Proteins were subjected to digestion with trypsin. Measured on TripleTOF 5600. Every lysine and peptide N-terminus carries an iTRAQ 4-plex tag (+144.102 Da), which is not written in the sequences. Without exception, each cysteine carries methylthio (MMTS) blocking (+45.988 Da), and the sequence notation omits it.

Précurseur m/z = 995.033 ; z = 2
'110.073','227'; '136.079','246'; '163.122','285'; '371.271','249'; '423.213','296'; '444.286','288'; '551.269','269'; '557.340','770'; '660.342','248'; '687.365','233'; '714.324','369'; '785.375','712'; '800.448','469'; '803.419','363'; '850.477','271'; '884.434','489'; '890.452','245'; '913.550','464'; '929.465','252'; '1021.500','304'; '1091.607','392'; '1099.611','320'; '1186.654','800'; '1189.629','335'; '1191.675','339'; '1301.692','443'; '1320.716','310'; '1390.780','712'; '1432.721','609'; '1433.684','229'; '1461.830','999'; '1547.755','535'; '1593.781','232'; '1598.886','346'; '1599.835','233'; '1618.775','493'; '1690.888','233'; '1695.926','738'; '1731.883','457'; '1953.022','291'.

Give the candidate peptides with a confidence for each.
1. LLADMDSGELLGGEIVGR, probability 0.99

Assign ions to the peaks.
371.271 (b2) | 444.286 (y4) | 557.340 (b4) | 687.365 (y7) | 800.448 (y8) | 803.419 (b6) | 890.452 (b7) | 913.550 (y9) | 929.465 (b8-H2O) | 1099.611 (y11) | 1186.654 (y12) | 1301.692 (y13) | 1432.721 (y14) | 1547.755 (y15) | 1618.775 (y16) | 1731.883 (y17)

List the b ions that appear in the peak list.
b2, b4, b6 and b7.

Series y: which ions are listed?
y4, y7, y8, y9, y11, y12, y13, y14, y15, y16 and y17.

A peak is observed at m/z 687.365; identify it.
Assignment for m/z 687.365: y7, i.e. the last 7 residues (GGEIVGR), charge 1+.